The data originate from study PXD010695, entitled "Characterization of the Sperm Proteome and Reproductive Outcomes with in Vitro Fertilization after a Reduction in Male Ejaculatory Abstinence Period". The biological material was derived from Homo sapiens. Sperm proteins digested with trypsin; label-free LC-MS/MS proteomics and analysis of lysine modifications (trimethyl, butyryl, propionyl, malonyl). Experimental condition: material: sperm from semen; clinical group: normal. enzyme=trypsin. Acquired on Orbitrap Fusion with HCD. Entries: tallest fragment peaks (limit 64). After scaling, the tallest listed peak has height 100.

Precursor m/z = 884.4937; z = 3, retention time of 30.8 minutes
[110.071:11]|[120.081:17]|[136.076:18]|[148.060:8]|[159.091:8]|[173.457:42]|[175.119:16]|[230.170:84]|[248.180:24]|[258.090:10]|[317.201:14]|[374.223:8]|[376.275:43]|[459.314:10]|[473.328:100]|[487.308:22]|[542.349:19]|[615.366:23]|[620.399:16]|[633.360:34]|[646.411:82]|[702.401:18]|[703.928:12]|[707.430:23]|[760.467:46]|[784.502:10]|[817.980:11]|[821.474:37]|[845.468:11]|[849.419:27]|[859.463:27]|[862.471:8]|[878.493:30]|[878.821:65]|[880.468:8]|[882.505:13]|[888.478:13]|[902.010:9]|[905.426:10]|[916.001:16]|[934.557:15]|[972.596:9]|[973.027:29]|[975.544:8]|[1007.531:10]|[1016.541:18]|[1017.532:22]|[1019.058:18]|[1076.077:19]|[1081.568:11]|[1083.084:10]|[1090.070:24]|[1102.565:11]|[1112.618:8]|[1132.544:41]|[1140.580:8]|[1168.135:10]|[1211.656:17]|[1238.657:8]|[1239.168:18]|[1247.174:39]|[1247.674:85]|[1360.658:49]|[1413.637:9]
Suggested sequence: (tmt)-SGLQSWEDIDK(tmt)LNSFPK(tmt) 0.99
Modified residues: a TMT 6/10/11-plex tag on the N-terminus, a TMT 6/10/11-plex tag on K11 and a TMT 6/10/11-plex tag on K17
Calculated monoisotopic mass: 2650.4575 Da
Error: +0.7 ppm
Source protein: Tubulin-specific chaperone cofactor E-like protein (TBCEL, Q5QJ74)
Protein positions: 237-253
Species: Homo sapiens
Precursor neutral mass: 2650.459 Da
Order taken from the database: none
Peak annotations: 120.081 imm. F | 159.091 imm. W | 230.170 tag ion | 317.201 b(1) | 374.223 b(2) | 376.275 y(1) | 459.314 a(3) | 473.328 y(2) | 487.308 b(3) | 615.366 b(4) | 620.399 y(3) | 646.411 y(7)++ | 702.401 b(5) | 703.928 y(8)++ | 707.430 y(4) | 760.467 y(9)++ | 817.980 y(10)++ | 821.474 y(5) | 859.463 b(11)++ | 878.493 p-H2O+++ | 878.821 p-NH3+++ | 882.505 y(11)++ | 888.478 b(6) | 916.001 b(12)++ | 934.557 y(6) | 973.027 b(13)++ | 975.544 y(12)++ | 1007.531 b(14)-H2O++ | 1016.541 b(14)++ | 1017.532 b(7) | 1019.058 y(13)++ | 1081.568 b(15)-NH3++ | 1083.084 y(14)++ | 1090.070 b(15)++ | 1132.544 b(8) | 1168.135 y(16)++ | 1360.658 b(10)